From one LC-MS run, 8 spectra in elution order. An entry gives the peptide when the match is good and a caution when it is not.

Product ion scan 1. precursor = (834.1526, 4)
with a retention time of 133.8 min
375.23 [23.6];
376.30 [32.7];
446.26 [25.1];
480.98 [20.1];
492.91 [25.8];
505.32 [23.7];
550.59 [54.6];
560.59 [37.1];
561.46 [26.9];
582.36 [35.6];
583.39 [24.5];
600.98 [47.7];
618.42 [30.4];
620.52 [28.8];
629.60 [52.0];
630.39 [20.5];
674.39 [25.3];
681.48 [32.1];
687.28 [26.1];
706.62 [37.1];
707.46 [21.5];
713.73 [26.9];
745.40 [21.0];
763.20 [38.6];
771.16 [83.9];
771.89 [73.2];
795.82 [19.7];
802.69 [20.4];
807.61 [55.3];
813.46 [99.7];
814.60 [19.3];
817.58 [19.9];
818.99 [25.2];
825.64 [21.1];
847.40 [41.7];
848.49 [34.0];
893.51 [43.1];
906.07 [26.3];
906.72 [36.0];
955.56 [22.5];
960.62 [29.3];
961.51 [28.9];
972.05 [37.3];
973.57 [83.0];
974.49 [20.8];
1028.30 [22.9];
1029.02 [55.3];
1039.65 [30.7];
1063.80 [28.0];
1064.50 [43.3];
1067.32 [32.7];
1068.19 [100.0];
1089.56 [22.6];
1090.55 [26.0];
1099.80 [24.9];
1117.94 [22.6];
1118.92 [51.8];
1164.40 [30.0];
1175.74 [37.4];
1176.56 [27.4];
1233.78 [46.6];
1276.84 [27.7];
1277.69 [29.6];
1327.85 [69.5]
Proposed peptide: [+229.1629]-QSHVTSDDTGMC[+57.0215]EMVLIDHDVDLEK[+229.1629] as its M+1 isotope, 95%
Calculated monoisotopic mass: 3331.5776 Da; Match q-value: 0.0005; Protein: Target of rapamycin complex 2 subunit MAPKAP1 (MAPKAP1, Q9BPZ7); Protein positions: 16-40; Neutral mass: 3332.581 Da (M+1 peak)
Fragment annotation:
mz,ion
376.30,y1
505.32,y2
618.42,y3
713.73,y10^2
763.20,y11^2
1117.94,y17^2
582.36,b3
681.48,b4
492.91,b7^2
550.59,b8^2
600.98,b9^2
629.60,b10^2
906.07,b22^3
1067.32,y16^2 or b17^2

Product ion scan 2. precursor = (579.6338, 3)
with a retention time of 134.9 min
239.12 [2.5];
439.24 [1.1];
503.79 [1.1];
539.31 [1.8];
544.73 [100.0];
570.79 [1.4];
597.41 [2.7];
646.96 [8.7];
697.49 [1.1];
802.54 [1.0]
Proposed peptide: [+229.1629]-ELYLEEALQN[+0.9840]ER, 35% or [+229.1629]-ELYLEEALQ[+0.9840]NER, 25%
The fragments leave the site open.
Neutral mass: 1735.880 Da
Fragment annotation, assuming the first: none

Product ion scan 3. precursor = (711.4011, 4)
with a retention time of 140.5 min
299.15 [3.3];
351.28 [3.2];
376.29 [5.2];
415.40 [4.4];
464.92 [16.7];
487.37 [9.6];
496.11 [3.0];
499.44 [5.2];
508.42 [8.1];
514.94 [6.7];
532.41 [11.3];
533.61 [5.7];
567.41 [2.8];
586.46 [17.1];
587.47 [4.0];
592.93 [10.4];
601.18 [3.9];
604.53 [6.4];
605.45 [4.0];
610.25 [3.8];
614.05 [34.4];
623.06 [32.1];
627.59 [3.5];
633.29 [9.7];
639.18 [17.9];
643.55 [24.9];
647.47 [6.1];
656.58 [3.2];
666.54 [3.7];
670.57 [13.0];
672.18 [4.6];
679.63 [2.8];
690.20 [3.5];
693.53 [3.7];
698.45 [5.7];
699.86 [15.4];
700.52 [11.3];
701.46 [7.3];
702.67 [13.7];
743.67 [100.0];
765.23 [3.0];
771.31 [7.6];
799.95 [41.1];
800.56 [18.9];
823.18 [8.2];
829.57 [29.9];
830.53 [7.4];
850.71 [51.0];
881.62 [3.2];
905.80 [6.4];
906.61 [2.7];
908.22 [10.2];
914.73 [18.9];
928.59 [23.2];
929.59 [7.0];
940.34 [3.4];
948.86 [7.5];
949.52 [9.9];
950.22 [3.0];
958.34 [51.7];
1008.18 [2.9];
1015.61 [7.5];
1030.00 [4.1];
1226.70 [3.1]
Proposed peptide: [+229.1629]-VSAVDQVSQTISLTRPFHN[+0.9840]GVK[+229.1629], 95%
Calculated monoisotopic mass: 2841.5754 Da; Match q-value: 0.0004; Protein: Enhancer of mRNA-decapping protein 3 (EDC3, Q96F86); Protein positions: 25-46; Neutral mass: 2841.575 Da
Fragment annotation:
mz,ion
376.29,y1
532.41,y3
647.47,y4
514.94,y7^2
592.93,y8^2
643.55,y9^2
699.86,y10^2
743.67,y11^2
799.95,y12^2
850.71,y13^2
914.73,y14^2
958.34,y15^2
639.18,y15^3
487.37,b3
586.46,b4
829.57,b6
928.59,b7
464.92,b7^2
1015.61,b8
508.42,b8^2
623.06,b10^2
679.63,b11^2
908.22,b15^2
823.18,b21^3
1226.70,b10-H2O
670.57,b11-H2O^2
949.52,y15-NH3^2 or y15-H2O^2
587.47,b4 M+1
830.53,b6 M+1
929.59,b7 M+1

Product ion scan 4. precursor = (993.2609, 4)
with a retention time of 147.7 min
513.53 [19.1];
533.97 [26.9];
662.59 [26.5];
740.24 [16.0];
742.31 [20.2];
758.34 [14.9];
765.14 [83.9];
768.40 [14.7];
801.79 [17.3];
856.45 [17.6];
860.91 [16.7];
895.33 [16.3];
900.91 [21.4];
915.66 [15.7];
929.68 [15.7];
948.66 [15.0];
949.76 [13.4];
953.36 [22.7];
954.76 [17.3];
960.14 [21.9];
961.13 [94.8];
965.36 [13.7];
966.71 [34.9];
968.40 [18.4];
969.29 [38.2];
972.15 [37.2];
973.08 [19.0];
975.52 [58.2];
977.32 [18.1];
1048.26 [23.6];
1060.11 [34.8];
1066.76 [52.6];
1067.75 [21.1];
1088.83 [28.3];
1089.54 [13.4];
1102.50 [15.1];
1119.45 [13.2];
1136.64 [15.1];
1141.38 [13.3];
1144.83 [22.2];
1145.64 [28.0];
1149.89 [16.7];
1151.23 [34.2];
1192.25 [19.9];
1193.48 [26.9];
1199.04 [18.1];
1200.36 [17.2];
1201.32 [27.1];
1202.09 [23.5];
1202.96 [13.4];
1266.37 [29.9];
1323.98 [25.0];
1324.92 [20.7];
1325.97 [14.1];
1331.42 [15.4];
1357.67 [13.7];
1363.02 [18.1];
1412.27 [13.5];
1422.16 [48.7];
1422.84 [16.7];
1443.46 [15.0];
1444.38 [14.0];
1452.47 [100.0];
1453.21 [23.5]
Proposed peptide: [+229.1629]-NDQNNC[+57.0215]PVK[+229.1629]PC[+57.0215]YLNILEDEQPLNSAAHK[+229.1629] as its M+1 isotope, 75% or [+229.1629]-NDQN[+0.9840]NC[+57.0215]PVK[+229.1629]PC[+57.0215]YLNILEDEQPLNSAAHK[+229.1629], 5% or [+229.1629]-NDQNN[+0.9840]C[+57.0215]PVK[+229.1629]PC[+57.0215]YLNILEDEQPLNSAAHK[+229.1629], 5% or [+229.1629]-NDQNNC[+57.0215]PVK[+229.1629]PC[+57.0215]YLN[+0.9840]ILEDEQPLNSAAHK[+229.1629], 5%
Deamidation and a 13C precursor both add about 1 Da.
Protein: Pericentriolar material 1 protein (PCM1, Q15154); Protein positions: 1862-1889; Neutral mass: 3969.014 Da (M+1 peak)
Fragment annotation, assuming the first:
mz,ion
513.53,y2
856.45,y6
1066.76,y8
533.97,y8^2
662.59,y10^2
954.76,y15^2
966.71,y21^3
975.52,b6
765.14,b9^2
1088.83,b14^2
1266.37,b17^2
1452.47,b20^2
1443.46,b20-H2O^2
1323.98,b18^2 or y10
1067.75,y8 M+1

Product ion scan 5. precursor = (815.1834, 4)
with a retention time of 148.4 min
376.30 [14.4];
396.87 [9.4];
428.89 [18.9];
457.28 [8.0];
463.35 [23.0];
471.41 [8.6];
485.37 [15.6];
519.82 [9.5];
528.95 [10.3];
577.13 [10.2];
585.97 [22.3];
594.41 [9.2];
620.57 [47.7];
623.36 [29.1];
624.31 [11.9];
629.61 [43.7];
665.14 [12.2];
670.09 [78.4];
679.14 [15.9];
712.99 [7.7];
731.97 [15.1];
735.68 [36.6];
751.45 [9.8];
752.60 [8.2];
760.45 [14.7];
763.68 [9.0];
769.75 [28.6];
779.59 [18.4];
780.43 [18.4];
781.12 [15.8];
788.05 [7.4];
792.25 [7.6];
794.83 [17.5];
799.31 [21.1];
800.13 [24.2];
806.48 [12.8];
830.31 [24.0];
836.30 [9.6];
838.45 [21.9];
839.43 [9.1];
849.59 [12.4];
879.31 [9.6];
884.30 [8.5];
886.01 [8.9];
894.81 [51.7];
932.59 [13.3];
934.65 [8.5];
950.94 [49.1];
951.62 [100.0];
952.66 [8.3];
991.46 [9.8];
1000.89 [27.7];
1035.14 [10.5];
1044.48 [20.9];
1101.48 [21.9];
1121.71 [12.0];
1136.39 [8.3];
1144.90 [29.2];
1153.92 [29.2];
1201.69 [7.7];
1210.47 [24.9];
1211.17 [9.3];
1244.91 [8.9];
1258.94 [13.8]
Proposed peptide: [+229.1629]-VQHM[+15.9949]DLSNSVIEVSTLHGILSQC[+57.0215]SK[+229.1629] as its M+1 isotope, 98%
Calculated monoisotopic mass: 3255.6997 Da; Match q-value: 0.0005; Protein: S-phase kinase-associated protein 2 (SKP2, Q13309); Protein positions: 183-207; Neutral mass: 3256.704 Da (M+1 peak)
Fragment annotation:
mz,ion
376.30,y1
463.35,y2
623.36,y3
751.45,y4
838.45,y5
951.62,y6
1121.71,y8
780.43,y12^2
894.81,y14^2
950.94,y15^2
1000.89,y16^2
1044.48,y17^2
1101.48,y18^2
457.28,b2
594.41,b3
428.89,b5^2
485.37,b6^2
528.95,b7^2
585.97,b8^2
629.61,b9^2
679.14,b10^2
735.68,b11^2
800.13,b12^2
849.59,b13^2
712.99,b17^3
1153.92,b19^2
1210.47,b20^2
1144.90,y19^2 or b19-H2O^2
1258.94,y21^2 or y9
624.31,y3 M+1
839.43,y5 M+1
952.66,y6 M+1

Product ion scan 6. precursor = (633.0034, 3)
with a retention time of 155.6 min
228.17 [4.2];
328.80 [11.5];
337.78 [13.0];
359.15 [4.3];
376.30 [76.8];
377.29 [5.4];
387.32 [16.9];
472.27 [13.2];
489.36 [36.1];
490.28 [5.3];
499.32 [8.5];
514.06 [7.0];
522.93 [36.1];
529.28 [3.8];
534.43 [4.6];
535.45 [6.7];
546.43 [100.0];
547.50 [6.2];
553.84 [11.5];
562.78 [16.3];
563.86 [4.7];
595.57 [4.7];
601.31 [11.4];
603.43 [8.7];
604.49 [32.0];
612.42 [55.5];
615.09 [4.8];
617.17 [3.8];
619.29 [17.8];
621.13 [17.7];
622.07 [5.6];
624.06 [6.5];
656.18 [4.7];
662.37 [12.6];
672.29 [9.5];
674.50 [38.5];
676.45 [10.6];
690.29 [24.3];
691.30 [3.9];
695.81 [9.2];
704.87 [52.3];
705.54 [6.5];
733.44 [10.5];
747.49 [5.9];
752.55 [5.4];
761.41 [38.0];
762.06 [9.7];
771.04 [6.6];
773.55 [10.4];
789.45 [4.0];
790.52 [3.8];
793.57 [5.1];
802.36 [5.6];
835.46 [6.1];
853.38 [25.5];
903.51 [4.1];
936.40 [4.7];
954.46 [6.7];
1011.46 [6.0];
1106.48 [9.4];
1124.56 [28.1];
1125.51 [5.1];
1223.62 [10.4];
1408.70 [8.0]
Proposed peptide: ESC[+57.0215]LEAYTGIVQGLK[+229.1629], 99%
Calculated monoisotopic mass: 1895.9866 Da; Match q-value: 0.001; Protein: Importin subunit beta-1 (KPNB1, Q14974); Protein positions: 763-777; Neutral mass: 1895.988 Da
Fragment annotation:
mz,ion
376.30,y1
489.36,y2
546.43,y3
674.50,y4
337.78,y4^2
773.55,y5
387.32,y5^2
522.93,y8^2
604.49,y9^2
490.28,b4
619.29,b5
690.29,b6
853.38,b7
954.46,b8
1011.46,b9
1124.56,b10
562.78,b10^2
1223.62,b11
612.42,b11^2
676.45,b12^2
1408.70,b13
514.06,y8-H2O^2
595.57,y9-H2O^2
359.15,b3-H2O
601.31,b5-H2O
672.29,b6-H2O
835.46,b7-H2O
936.40,b8-H2O
1106.48,b10-H2O
553.84,b10-H2O^2
603.43,b11-H2O^2
662.37,a6
472.27,b4-H2O or y7^2
704.87,b13^2 or y11^2
761.41,b14^2 or y12^2
547.50,y3 M+1
691.30,b6 M+1
1125.51,b10 M+1

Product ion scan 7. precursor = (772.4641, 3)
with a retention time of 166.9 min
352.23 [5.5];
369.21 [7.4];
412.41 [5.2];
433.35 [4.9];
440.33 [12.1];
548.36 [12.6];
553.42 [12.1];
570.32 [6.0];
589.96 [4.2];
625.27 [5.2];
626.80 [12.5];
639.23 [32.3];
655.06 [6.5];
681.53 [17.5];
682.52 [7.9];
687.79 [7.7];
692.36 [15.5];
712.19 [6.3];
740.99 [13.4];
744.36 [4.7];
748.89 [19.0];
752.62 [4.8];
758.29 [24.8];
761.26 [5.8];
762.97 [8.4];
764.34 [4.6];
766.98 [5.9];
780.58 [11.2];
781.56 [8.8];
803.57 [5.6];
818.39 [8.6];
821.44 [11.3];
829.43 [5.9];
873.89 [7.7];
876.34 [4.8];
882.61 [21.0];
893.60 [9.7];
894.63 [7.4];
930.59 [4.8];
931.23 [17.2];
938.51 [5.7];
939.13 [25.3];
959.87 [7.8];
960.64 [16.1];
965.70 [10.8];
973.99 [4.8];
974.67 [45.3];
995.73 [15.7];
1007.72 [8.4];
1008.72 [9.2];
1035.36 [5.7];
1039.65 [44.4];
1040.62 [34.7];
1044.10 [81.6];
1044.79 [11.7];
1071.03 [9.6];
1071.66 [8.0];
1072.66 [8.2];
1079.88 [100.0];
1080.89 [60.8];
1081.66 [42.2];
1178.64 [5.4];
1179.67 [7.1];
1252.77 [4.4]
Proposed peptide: [+229.1629]-PILQVINIRPITTGNSPPR, 99%
Calculated monoisotopic mass: 2314.3688 Da; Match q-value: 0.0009; Protein: Replication protein A 70 kDa DNA-binding subunit (RPA1, P27694); Protein positions: 23-41; Neutral mass: 2314.370 Da
Fragment annotation:
mz,ion
369.21,y3
570.32,y5
829.43,y8
1039.65,y10
655.06,y12^2
712.19,y13^2
818.39,y15^2
938.51,y17^2
440.33,b2
553.42,b3
681.53,b4
780.58,b5
893.60,b6
1007.72,b7
639.23,b9^2
930.59,b15^2
1071.03,b18^2
352.23,y3-NH3
1178.64,y11-NH3
412.41,a2
752.62,a5
682.52,b4 M+1
1040.62,y10 M+1

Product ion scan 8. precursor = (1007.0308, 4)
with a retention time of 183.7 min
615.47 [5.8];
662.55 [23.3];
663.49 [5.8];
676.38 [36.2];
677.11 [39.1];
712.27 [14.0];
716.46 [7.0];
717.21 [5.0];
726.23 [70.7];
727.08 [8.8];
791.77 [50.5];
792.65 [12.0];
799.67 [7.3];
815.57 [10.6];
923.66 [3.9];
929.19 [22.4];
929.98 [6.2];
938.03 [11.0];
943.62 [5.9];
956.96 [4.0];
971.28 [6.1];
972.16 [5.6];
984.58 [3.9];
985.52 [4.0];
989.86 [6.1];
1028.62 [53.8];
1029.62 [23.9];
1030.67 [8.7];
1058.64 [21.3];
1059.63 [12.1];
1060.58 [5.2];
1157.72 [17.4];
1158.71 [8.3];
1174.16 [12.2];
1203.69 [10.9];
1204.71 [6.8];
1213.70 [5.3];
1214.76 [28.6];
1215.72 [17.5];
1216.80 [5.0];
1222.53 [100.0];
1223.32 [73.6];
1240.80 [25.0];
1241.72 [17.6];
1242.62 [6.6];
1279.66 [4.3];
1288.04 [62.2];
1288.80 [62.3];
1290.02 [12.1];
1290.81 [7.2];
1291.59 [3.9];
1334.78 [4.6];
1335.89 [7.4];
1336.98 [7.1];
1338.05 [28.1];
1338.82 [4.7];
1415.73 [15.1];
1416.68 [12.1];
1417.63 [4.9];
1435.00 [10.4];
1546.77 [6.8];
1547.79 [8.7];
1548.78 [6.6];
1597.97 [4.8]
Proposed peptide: [+229.1629]-NSALTVQDVGHVMPGGMMC[+57.0215]IVK[+229.1629]PDGPPQLC[+57.0215]K[+229.1629] as its M+1 isotope, 98%
Calculated monoisotopic mass: 4023.0845 Da; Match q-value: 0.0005; Protein: Disco-interacting protein 2 homolog B (DIP2B, Q9P265); Protein positions: 715-745; Neutral mass: 4024.094 Da (M+1 peak)
Fragment annotation:
mz,ion
1028.62,y7
1240.80,y9
1597.97,y10
799.67,y10^2
985.52,y13^2
1222.53,y18^2
1288.04,y19^2
615.47,b4
716.46,b5
815.57,b6
943.62,b7
1058.64,b8
1157.72,b9
1214.76,b10
676.38,b11^2
726.23,b12^2
791.77,b13^2
929.19,b22^3
1334.78,b11-NH3
1029.62,y7 M+1
1059.63,b8 M+1
1158.71,b9 M+1
1215.72,b10 M+1
1241.72,y9 M+1

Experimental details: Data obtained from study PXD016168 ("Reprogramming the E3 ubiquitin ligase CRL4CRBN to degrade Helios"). Derived from Homo sapiens. Sample conditions: run type: fraction series; strain: Jurkat; material: cells; health: T-cell acute lymphoblastic leukemia cell line; time: 4 hours; tmt channels: vehicle (DMSO) x3, ALV1 1 µM, ALV2 1 µM; fraction: 22. Proteolysis: trypsin. Recorded with CID fragmentation (instrument: Orbitrap Fusion Lumos). The fragment scans are low resolution (about ±0.5 m/z).